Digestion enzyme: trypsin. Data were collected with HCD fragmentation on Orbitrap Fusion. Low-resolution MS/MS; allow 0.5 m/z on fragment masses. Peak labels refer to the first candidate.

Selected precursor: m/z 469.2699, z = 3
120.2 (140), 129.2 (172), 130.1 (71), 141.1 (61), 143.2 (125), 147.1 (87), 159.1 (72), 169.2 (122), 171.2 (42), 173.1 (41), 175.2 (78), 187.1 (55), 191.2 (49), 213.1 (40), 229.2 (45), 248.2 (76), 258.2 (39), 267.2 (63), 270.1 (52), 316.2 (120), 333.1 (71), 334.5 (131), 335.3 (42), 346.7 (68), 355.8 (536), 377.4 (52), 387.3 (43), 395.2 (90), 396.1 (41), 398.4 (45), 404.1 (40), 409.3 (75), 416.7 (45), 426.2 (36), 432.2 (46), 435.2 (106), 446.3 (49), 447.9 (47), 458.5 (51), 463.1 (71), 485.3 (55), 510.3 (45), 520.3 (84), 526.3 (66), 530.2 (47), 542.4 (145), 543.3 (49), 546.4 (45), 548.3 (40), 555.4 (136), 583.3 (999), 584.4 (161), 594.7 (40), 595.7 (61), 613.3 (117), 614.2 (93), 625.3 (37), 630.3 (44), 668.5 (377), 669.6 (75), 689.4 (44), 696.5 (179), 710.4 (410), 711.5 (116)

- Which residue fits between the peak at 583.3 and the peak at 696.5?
  The distance between the peaks is 113.2, which fits the residue mass of leucine or isoleucine (L/I), 113.1.

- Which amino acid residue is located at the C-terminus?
  K = lysine.

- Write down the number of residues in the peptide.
  Residues: 14.

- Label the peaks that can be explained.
  120.2  immonium F
129.2  y_1-H2O
147.1  y_1
248.2  y_2
270.1  b_2
355.8  y_6^2
395.2  y_3
398.4  b_4
526.3  b_6
542.4  y_4
543.3  y_4 13C
583.3  b_7
584.4  b_7 13C
613.3  y_5
696.5  b_8
710.4  y_6
711.5  y_6 13C

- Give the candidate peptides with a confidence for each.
  IRAGGAGIPAFFTK - firm, 99%